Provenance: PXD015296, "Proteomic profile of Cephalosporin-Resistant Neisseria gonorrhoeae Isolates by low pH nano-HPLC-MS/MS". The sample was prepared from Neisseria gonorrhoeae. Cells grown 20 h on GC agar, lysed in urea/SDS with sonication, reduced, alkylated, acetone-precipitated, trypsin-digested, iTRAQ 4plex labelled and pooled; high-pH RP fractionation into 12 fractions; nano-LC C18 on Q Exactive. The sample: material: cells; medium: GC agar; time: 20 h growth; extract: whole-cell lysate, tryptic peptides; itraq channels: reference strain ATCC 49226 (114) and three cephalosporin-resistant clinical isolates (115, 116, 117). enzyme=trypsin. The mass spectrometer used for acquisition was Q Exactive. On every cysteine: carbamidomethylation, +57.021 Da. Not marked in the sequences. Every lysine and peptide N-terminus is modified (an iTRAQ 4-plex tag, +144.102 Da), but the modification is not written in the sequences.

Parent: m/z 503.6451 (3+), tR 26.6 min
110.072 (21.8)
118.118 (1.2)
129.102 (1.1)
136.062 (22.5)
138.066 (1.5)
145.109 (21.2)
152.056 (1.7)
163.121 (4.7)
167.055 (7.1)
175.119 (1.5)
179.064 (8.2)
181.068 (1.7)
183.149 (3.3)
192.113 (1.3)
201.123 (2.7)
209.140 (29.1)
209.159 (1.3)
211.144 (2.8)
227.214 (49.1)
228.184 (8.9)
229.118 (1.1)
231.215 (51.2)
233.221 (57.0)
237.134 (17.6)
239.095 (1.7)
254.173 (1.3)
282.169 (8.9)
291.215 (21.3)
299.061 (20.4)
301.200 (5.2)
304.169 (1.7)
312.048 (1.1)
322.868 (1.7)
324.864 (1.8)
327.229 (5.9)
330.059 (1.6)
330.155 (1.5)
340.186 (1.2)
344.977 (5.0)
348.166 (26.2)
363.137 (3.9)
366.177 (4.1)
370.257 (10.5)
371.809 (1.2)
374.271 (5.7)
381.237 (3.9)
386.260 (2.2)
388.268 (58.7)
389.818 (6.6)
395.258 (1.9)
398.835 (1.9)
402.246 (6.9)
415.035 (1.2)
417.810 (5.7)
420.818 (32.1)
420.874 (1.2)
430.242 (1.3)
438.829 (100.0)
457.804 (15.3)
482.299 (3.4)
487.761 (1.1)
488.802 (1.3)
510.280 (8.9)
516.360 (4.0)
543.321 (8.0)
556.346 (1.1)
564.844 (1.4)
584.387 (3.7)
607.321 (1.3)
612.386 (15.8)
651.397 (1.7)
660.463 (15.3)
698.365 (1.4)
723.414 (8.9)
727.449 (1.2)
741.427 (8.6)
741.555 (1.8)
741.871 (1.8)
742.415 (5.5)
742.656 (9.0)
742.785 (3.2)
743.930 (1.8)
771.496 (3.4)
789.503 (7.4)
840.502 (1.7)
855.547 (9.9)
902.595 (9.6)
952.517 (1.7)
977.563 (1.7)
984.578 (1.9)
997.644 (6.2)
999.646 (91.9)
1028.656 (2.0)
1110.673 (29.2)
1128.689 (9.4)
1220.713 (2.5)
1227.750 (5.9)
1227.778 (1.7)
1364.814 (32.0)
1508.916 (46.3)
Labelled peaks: 291.22 y1, 388.27 y2, 660.46 y3, 789.50 y4, 395.26 y4++, 902.60 y5, 999.65 y6, 1128.69 y7, 564.84 y7++, 1227.75 y8, 282.17 b1, 381.24 b2, 510.28 b3, 304.17 b4++, 370.26 y2-H2O, 771.50 y4-H2O, 1110.67 y7-H2O, 254.17 a1, 1508.92 prec, 340.19 internal EPL, 612.39 internal PLEK, 110.07 H immonium, 145.11 whole tag
Best hit: HVEPLEKPK (firm)
PTMs: only the fixed ones
Calculated mass: 1507.9088 Da
Matched intensity: 37%
Protein match: DNA topoisomerase 1 (topA, A0AB74E9J4)
Protein positions: 673-681
Protein's organism: Neisseria gonorrhoeae
Order not shown by the fragments: none